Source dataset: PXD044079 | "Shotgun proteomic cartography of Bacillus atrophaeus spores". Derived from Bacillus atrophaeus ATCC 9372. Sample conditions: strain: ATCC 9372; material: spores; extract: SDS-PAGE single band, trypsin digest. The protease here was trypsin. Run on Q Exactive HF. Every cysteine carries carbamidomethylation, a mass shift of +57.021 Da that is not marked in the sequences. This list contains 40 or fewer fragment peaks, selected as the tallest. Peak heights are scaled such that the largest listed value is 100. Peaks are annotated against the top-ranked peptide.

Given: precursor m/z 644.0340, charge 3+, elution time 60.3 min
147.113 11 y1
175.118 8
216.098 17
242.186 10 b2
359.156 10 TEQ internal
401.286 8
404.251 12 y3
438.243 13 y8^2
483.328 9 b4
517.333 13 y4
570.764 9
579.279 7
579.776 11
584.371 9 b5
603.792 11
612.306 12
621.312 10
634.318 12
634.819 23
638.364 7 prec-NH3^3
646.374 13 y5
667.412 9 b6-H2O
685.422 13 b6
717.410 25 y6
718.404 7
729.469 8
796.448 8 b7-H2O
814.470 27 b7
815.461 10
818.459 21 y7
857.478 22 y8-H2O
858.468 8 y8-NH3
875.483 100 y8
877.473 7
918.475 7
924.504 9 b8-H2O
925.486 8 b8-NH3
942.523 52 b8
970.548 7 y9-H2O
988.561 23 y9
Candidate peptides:
* KLQLTTEQIGTAELKEK (confidence 99%)
Modifications: none; Precursor mass error: +1.0 ppm; Cleavages seen: 13 of 16; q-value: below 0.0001; Source protein: RNA helicase (BATR1942_21115, A0ABM5M4F1); Location: 577-593; Protein's organism: Bacillus atrophaeus; Observed mass: 1929.080 Da